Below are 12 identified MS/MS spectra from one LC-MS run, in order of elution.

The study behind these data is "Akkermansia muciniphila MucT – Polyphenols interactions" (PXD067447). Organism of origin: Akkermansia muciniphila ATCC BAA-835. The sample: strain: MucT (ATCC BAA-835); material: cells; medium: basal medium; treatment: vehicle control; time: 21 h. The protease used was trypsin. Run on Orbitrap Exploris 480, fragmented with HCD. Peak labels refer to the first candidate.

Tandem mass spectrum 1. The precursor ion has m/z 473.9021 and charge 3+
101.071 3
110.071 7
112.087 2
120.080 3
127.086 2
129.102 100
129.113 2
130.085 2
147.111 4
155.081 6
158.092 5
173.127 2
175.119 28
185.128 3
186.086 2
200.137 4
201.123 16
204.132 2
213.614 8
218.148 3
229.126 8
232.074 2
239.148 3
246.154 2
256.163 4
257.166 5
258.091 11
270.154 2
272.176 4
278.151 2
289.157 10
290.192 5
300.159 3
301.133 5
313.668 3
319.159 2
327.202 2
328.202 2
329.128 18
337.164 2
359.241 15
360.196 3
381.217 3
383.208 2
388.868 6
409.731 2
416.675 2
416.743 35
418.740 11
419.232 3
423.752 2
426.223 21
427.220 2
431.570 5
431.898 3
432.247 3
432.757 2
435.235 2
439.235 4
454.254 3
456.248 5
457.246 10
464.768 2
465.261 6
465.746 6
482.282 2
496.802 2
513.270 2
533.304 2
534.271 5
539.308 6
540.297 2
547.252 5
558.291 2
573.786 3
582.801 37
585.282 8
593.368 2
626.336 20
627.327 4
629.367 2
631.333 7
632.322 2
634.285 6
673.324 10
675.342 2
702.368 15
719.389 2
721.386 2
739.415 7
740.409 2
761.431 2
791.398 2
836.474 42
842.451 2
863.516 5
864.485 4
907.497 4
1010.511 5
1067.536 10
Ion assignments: y1 +K = 147.111; y2 +G = 204.132; y3 +D = 319.159; y5 +PM = 547.252; y6 +S = 634.285; b5 = 558.291; b6 +D = 673.324; b6++ = 337.164; y1-H2O = 129.102; y1-NH3 = 130.085; imm. Q = 101.071; imm. R-NH3 = 112.087; imm. R = 129.113
Sequence: TRTAQDISPMDGK (high)
Probable co-eluting peptide: GAKPGCAPLSIHGGR [z=3] - y1 = 175.119; y3 = 289.157; y6 = 626.336; y7 = 739.415; y9 = 907.497; y10 = 1010.511; y11 = 1067.536

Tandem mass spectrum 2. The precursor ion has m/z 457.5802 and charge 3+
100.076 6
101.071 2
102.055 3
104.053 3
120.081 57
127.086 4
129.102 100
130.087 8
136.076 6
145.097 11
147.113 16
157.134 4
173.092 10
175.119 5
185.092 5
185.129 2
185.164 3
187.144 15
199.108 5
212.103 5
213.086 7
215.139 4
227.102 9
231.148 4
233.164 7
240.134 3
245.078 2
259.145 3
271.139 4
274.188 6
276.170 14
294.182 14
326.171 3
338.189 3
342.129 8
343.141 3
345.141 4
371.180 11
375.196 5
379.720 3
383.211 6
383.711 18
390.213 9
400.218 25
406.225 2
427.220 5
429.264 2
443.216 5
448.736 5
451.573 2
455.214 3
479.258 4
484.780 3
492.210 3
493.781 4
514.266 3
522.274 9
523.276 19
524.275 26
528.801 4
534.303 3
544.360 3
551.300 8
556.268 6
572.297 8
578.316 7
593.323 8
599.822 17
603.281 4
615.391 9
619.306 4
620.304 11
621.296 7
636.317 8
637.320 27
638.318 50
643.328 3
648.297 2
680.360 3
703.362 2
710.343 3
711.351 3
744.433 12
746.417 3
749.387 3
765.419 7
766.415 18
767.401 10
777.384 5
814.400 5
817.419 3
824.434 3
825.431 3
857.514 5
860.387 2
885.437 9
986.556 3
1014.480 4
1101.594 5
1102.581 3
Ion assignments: y1 +K = 147.113; y5 = 544.360; y6 +A = 615.391; y7 +E = 744.433; y8 +L = 857.514; y8++ = 429.264; y9 +E = 986.556; y9++ = 493.781; y10 +D = 1101.594; y10++ = 551.300; y11++ +P = 599.822; y11+++ = 400.218; b2 +AT = 173.092; y1-H2O = 129.102; y1-NH3 = 130.087; y9-H2O++ = 484.780; a2 = 145.097; p-H2O+++ = 451.573; imm. E = 102.055
Sequence: ATPDELEAARIGK (high)

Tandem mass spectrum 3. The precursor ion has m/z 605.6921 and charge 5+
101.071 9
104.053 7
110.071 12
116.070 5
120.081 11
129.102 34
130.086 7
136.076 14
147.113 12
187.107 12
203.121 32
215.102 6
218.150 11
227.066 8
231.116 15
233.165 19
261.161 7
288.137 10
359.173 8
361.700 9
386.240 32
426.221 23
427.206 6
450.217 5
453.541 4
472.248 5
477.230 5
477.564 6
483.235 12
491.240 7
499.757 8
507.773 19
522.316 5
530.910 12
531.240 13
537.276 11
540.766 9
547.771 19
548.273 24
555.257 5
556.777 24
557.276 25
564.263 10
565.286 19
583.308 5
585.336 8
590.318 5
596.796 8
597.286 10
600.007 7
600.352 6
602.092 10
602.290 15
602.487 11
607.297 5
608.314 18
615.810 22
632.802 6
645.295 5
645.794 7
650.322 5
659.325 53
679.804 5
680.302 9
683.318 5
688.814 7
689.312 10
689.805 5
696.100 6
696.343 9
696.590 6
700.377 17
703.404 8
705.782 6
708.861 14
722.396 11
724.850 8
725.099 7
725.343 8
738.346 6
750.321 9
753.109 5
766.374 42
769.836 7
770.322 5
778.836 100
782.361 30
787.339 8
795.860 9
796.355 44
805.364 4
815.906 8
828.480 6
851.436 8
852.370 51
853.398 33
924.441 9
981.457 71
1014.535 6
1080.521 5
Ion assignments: y1 +K = 147.113; y2 +A = 218.150; y4 +PA = 386.240; y6 +WQ = 700.377; y7 +K = 828.480; y9 +GE = 1014.535; y9++ = 507.773; y10++ +D = 565.286; y11++ +T = 615.810; y12++ +S = 659.325; y13++ +V = 708.861; y14++ +D = 766.374; y15++ +V = 815.906; y1-H2O = 129.102; y1-NH3 = 130.086; y10-NH3++ = 556.777; y11-NH3++ = 607.297; y12-H2O++ = 650.322; b2-NH3 = 227.066; b11-NH3++ = 564.263; b12-H2O++ = 645.295; b12-NH3++ = 645.794; b13-H2O++ = 688.814; b13-NH3++ = 689.312; b14-H2O++ = 738.346; b15-H2O++ = 795.860; b15-NH3++ = 796.355; a1 = 101.071; p-H2O^5 = 602.092; p-NH3^5 = 602.290; internal WQPA = 483.235; imm. Y = 136.076; y10-NH3++ isotope = 557.276; p-NH3^5 isotope = 602.487
Sequence: QDGSSNGRVKDYSVDVSTDGEKWQPAAK (high)

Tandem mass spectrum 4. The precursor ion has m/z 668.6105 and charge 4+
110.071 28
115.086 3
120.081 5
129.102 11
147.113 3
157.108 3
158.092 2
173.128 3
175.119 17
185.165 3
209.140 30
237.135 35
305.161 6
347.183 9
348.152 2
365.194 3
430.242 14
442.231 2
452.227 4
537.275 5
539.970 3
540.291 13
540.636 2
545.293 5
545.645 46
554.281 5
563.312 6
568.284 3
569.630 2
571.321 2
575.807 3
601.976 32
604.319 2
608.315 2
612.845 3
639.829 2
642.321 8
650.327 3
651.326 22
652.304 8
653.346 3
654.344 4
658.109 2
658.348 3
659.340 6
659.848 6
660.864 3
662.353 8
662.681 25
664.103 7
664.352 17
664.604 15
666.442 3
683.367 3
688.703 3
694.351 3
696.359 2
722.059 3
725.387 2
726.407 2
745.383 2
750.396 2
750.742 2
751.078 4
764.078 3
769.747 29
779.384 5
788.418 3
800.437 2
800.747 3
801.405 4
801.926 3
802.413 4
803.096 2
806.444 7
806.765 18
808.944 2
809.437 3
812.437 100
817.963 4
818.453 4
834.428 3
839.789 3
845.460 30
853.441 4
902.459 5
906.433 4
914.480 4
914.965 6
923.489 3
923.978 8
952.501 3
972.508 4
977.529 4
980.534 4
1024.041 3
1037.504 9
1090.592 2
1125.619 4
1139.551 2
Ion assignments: y1 +R = 175.119; y14++ = 683.367; y16++ +LR = 817.963; y16+++ = 545.645; y21+++ = 688.703; y23++ +SV = 1125.619; y23+++ = 750.742; y24+++ +G = 769.747; y25+++ +Q = 812.437; y26+++ +V = 845.460; b2 +HV = 237.135; b3 +Q = 365.194; b6 +GSV = 608.315; b11 = 1037.504; b12++ +L = 575.807; b20+++ = 650.327; b25+++ = 809.437; y1-H2O = 157.108; y1-NH3 = 158.092; y16-H2O++ = 808.944; y20-NH3++ = 980.534; y21-NH3++ = 1024.041; b3-H2O = 347.183; a2 = 209.140; p-H2O++++ = 664.103; p-NH3++++ = 664.352; imm. H = 110.071; p-NH3++++ isotope = 664.604; y23+++ isotope = 751.078
Sequence: HVQGSVSGGIDLRGGRDGVTHVAGLAR (high)

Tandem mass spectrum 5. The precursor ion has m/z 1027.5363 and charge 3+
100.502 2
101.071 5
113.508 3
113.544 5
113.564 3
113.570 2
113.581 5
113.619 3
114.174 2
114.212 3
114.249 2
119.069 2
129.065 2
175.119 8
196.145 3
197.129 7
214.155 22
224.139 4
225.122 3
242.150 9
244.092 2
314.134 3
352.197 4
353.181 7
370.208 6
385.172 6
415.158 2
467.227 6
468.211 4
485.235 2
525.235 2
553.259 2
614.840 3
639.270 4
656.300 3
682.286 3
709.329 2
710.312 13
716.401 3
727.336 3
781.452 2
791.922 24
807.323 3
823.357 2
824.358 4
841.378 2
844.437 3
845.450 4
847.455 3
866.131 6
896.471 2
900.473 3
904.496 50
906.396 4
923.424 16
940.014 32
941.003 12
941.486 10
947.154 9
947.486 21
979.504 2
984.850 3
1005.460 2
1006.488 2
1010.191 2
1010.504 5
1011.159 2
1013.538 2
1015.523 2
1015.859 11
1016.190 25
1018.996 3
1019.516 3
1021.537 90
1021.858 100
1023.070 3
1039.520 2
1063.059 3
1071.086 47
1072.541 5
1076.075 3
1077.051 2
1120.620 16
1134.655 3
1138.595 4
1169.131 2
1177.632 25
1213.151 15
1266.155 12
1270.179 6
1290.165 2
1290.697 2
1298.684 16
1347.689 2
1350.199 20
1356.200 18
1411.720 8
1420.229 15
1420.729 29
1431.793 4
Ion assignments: y1 +R = 175.119; y3 +YE = 467.227; y7 = 845.450; y10++ +VQR = 614.840; y13++ +PQE = 791.922; y15++ +PK = 904.496; y16++ +A = 940.014; y17++ +Y = 1021.537; y18++ +V = 1071.086; y19++ +V = 1120.620; y20++ +N = 1177.632; y21++ +A = 1213.151; y22++ +N = 1270.179; y23++ +G = 1298.684; y24++ +D = 1356.200; y25++ +Q = 1420.229; y25+++ = 947.154; y26+++ +I = 984.850; b2 +QI = 242.150; b3 +Q = 370.208; b4 +D = 485.235; b6 +GN = 656.300; b7 +A = 727.336; b8 +N = 841.378; b10 +VV = 1039.520; y14-NH3++ = 847.455; y20-NH3++ = 1169.131; y23-NH3++ = 1290.165; y24-NH3++ = 1347.689; y25-NH3++ = 1411.720; b2-H2O = 224.139; b2-NH3 = 225.122; b3-H2O = 352.197; b3-NH3 = 353.181; b4-NH3 = 468.211; b5-NH3 = 525.235; b6-NH3 = 639.270; b7-H2O = 709.329; b7-NH3 = 710.312; b8-NH3 = 824.358; b9-NH3 = 923.424; a1 = 101.071; a2 = 214.155; p-NH3+++ = 1021.858; internal QD = 244.092; internal QDGN = 415.158; y25+++ isotope = 947.486; y25++ isotope = 1420.729
Sequence: QIQDGNANVVYAPKPQEVQRPLPAYER (very high)

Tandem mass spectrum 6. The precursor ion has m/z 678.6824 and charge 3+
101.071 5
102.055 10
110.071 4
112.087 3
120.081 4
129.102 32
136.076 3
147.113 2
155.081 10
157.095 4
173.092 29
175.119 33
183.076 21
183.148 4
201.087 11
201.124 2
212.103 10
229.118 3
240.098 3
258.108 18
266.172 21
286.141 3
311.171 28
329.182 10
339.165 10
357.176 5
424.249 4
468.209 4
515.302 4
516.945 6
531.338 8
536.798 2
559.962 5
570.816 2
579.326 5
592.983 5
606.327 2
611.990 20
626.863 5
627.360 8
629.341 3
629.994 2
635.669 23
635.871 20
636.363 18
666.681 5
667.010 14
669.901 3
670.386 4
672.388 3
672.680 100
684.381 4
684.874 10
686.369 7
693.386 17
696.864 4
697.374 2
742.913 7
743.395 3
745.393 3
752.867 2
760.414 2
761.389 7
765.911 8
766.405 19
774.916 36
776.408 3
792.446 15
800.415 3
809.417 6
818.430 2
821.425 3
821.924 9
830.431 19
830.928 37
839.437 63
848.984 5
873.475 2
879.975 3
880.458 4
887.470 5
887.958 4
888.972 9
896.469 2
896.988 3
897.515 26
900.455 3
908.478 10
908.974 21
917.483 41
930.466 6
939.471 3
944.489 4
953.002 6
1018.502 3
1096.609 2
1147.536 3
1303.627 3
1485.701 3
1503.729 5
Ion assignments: y1 +R = 175.119; y4 +ISR = 531.338; y4++ = 266.172; y6 +ND = 760.414; y8++ +RI = 515.302; y9++ +Q = 579.326; y10++ +L = 635.871; y11++ +D = 693.386; y12++ +Y = 774.916; y13++ +E = 839.437; y14++ +V = 888.972; y14+++ = 592.983; y15++ +G = 917.483; y15+++ = 611.990; y16++ +A = 953.002; y16+++ = 635.669; b2 +EA = 201.087; b3 +G = 258.108; b4 +V = 357.176; b16++ = 930.466; y5-NH3 = 629.341; y9-NH3++ = 570.816; y10-H2O++ = 626.863; y10-NH3++ = 627.360; y11-H2O++ = 684.381; y11-NH3++ = 684.874; y12-H2O++ = 765.911; y12-NH3++ = 766.405; y13-H2O++ = 830.431; y13-NH3++ = 830.928; y14-NH3++ = 880.458; y15-H2O++ = 908.478; y15-NH3++ = 908.974; y16-NH3++ = 944.489; b2-H2O = 183.076; b3-H2O = 240.098; b4-H2O = 339.165; b5-H2O = 468.209; b13-H2O = 1485.701; a1 = 102.055; a2 = 173.092; a4 = 329.182; p-H2O+++ = 672.680; internal IS = 201.124; internal VE = 229.118; internal GVE = 286.141; imm. Q = 101.071; imm. R-NH3 = 112.087; imm. Y = 136.076
Sequence: EAGVEYDLQRINDISRR (very high)

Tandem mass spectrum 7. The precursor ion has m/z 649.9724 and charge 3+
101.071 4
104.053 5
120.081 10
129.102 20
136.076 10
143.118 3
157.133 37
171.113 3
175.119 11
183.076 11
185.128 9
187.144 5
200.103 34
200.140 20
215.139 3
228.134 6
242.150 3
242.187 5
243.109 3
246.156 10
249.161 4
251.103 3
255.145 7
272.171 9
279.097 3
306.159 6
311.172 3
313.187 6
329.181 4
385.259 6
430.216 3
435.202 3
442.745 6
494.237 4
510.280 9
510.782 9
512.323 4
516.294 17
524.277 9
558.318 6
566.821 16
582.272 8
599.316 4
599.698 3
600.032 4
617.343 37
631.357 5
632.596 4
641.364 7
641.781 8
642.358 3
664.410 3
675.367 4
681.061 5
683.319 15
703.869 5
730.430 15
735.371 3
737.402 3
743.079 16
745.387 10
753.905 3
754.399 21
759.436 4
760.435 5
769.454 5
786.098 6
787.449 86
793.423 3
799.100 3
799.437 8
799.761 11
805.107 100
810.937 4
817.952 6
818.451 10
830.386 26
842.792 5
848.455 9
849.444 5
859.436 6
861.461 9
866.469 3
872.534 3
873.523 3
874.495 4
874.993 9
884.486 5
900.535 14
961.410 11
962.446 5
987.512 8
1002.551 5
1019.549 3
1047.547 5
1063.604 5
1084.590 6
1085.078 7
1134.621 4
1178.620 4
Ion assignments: y1 +R = 175.119; y2 +M = 306.159; y3 +E = 435.202; y4 +F = 582.272; y5 +T = 683.319; y6 +F = 830.386; b8 = 745.387; b9 +N = 859.436; b9++ = 430.216; b7-H2O = 599.316; imm. Q = 101.071; imm. M = 104.053; imm. F = 120.081
Sequence: KGVSGSTQNQMFTFEMR (high)
Probable co-eluting peptide: AQLKAEKDYIGLTMLPR [z=3] - b2 = 200.103; y2 = 272.171; b3 = 313.187; y3 = 385.259; b5 = 512.323; y4 = 516.294; y5 = 617.343; b6 = 641.364; y6 = 730.430; b7 = 769.454; y7 = 787.449; b8 = 884.486; y8 = 900.535; b9 = 1047.547; y9 = 1063.604; y10 = 1178.620

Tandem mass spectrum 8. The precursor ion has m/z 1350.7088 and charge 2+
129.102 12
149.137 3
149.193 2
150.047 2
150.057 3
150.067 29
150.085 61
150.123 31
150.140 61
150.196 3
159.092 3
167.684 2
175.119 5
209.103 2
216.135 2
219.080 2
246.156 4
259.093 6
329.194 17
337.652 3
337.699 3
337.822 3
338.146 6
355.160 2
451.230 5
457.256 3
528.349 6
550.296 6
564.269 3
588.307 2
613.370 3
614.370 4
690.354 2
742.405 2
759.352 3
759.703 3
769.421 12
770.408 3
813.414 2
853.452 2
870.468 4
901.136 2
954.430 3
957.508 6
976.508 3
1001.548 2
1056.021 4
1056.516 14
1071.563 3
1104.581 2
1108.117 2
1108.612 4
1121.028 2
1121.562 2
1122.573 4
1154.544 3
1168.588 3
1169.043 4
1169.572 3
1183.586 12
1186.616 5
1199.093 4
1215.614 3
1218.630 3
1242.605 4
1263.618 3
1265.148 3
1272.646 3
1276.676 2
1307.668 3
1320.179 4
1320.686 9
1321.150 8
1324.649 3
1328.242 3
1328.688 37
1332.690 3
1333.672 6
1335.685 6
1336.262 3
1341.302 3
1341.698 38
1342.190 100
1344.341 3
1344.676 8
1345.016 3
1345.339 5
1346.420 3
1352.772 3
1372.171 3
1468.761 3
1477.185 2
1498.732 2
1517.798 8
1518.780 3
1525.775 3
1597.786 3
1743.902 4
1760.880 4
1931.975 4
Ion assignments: y1 +R = 175.119; y5 = 457.256; y9 = 976.508; y13 = 1517.798; y15 +PE = 1743.902; y17 +TS = 1931.975; b3 +ATR = 329.194; b7 = 769.421; b8 +T = 870.468; b9 +S = 957.508; b11 +PE = 1183.586; b13 +WV = 1468.761; b19++ = 1122.573; b21++ +GA = 1186.616; b23++ +GP = 1263.618; y11-NH3 = 1215.614; b8-NH3 = 853.452; p-H2O++ = 1341.698; p-NH3++ = 1342.190; imm. W = 159.092
Sequence: ATRPTLETSPEWVKQYVAWGAGPR (high)

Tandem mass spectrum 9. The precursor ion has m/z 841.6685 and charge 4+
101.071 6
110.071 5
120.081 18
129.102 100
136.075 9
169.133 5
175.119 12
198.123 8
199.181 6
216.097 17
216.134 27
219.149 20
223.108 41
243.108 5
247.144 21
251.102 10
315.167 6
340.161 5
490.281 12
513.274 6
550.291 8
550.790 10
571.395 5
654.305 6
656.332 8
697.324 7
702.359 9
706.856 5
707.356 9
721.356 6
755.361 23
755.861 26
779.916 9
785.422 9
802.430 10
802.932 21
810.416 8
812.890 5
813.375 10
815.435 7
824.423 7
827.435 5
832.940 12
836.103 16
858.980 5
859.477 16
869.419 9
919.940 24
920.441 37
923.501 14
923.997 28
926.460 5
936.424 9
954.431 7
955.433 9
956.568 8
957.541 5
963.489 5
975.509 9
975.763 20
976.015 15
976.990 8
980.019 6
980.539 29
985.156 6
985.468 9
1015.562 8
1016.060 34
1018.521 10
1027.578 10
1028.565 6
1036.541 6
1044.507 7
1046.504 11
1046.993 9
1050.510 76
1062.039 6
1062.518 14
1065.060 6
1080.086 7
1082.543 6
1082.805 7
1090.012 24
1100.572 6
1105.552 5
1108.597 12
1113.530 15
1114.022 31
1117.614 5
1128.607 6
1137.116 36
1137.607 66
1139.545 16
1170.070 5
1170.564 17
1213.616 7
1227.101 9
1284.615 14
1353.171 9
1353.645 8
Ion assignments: y1 +R = 175.119; y4 +MAI = 490.281; y6 +PD = 702.359; y13++ = 755.361; y15++ +ID = 869.419; y16++ +T = 919.940; y20++ = 1113.530; y21++ +I = 1170.070; b2 +SK = 216.134; b9++ = 513.274; b13++ = 706.856; b25+++ = 920.441; b2-H2O = 198.123; imm. H = 110.071; imm. F = 120.081; imm. Y = 136.075; b13++ isotope = 707.356; y13++ isotope = 755.861
Sequence: SKPVTFHDLICGNITIDYRDASNTPDMAIR (high)

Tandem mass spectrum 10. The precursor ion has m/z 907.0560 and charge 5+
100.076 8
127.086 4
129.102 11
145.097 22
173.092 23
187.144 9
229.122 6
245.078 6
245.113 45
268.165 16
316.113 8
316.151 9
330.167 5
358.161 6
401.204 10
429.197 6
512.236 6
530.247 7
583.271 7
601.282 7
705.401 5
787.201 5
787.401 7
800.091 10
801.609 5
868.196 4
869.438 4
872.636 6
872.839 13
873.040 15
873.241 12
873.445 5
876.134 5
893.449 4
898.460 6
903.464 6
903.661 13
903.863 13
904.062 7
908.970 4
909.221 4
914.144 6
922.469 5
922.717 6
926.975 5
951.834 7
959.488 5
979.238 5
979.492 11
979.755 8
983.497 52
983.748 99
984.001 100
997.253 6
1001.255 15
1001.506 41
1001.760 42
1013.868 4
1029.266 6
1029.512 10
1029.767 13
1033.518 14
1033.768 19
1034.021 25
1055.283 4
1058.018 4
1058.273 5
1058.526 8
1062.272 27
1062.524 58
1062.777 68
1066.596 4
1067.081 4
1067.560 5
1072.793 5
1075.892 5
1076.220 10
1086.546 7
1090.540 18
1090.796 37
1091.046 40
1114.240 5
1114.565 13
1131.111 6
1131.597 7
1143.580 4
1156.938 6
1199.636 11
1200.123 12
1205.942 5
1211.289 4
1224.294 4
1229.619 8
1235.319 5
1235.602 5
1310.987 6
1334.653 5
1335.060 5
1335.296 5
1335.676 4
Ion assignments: y2 +PE = 245.113; y3 +A = 316.151; y18++ = 1066.596; y19++ +E = 1131.111; y20++ +H = 1199.636; y20+++ = 800.091; y23+++ +DNI = 914.144; y24+++ +L = 951.834; y26+++ +SV = 1013.868; y28+++ +GE = 1075.892; y29+++ +D = 1114.240; y30+++ +K = 1156.938; y31+++ +Y = 1211.289; y34+++ +PMA = 1310.987; y38^5 = 872.636; b2 +AT = 173.092; b4 +LD = 401.204; b5 +E = 530.247; b6 +A = 601.282; b3-H2O = 268.165; b5-H2O = 512.236; b6-H2O = 583.271; a2 = 145.097; p-H2O^5 = 903.464; p-NH3^5 = 903.661; y38^5 isotope = 872.839; y38^5 2nd isotope = 873.040; y38^5 3rd isotope = 873.241; p-NH3^5 isotope = 903.863; p-NH3^5 2nd isotope = 904.062; y28+++ isotope = 1076.220; y29+++ isotope = 1114.565
Sequence: ATLDEAPMAYKDGESVLDNIHETAEIVERIRPVYNFKAPE (high)

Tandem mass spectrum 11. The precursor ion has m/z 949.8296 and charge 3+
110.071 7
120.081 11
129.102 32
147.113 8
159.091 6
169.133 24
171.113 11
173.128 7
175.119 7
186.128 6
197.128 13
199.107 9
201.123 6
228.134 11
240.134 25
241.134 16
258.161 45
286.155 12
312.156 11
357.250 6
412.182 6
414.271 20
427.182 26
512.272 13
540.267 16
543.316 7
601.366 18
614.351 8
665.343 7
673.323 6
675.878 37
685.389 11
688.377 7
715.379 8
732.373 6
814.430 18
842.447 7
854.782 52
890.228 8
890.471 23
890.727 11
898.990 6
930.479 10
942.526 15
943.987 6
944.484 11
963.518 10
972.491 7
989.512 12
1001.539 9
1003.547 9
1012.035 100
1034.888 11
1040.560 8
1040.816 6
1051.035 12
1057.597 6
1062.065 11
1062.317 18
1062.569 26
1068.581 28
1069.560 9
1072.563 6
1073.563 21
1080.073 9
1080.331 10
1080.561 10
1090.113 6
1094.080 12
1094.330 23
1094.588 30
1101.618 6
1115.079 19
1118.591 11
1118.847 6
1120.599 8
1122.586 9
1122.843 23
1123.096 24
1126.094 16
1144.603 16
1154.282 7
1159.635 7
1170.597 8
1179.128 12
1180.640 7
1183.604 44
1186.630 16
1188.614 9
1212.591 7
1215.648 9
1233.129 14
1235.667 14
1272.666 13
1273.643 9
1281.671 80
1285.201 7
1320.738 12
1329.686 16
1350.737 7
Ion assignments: y1 +R = 175.119; y5 = 601.366; y9 = 1057.597; y11 +HR = 1350.737; y11++ = 675.878; y14++ +AFD = 842.447; y15++ +L = 898.990; y16++ +E = 963.518; y17++ +P = 1012.035; y18++ +L = 1068.581; y19++ +D = 1126.094; y20++ +D = 1183.604; y21++ +V = 1233.129; y22++ +P = 1281.671; y22+++ = 854.782; b2 +WV = 286.155; b22++ = 1272.666; y9-NH3 = 1040.560; y15-NH3++ = 890.471; a2 = 258.161; internal PVD = 312.156; internal PVDD = 427.182; internal PVDDL = 540.267; internal PELAFD = 673.323; imm. H = 110.071; imm. F = 120.081; imm. W = 159.091
Sequence: WVPVDDLPELAFDHRDIIDLALER (very high)

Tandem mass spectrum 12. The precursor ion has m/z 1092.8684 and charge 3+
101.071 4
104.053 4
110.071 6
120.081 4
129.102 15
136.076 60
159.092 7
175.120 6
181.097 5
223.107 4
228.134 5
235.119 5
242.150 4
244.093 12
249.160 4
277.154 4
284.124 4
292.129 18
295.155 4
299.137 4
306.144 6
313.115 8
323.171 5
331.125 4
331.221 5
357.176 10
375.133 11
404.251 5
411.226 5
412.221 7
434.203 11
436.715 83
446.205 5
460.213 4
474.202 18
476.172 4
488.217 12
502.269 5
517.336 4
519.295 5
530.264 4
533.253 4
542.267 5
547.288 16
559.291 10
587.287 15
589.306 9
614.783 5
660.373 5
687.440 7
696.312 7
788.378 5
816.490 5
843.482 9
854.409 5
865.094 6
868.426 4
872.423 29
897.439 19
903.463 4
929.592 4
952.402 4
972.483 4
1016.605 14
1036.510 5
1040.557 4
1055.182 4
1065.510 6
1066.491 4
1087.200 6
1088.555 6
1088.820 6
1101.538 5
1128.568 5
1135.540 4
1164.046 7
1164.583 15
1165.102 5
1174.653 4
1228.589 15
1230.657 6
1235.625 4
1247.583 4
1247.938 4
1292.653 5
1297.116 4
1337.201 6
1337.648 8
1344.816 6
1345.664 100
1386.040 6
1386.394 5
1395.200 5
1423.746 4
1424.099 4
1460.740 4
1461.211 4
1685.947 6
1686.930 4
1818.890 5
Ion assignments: y1 +R = 175.120; y2 +R = 331.221; y4 +EE = 589.306; y4++ = 295.155; y7 +PAD = 872.423; y7++ = 436.715; y19++ = 1128.568; y21++ +EA = 1228.589; y22++ +H = 1297.116; y23++ +P = 1345.664; y24++ +V = 1395.200; b3 +IGG = 228.134; b4 +E = 357.176; b5 +M = 488.217; b6 +V = 587.287; y7-H2O = 854.409; y9-NH3++ = 542.267; a6 = 559.291; p-NH3+++ = 1087.200; internal GGE = 244.093; internal DPA = 284.124; internal GGEM = 375.133; imm. M = 104.053; imm. H = 110.071; imm. W = 159.092
Sequence: IGGEMVPHEALEAAIMNIWNLDPADEERR (high)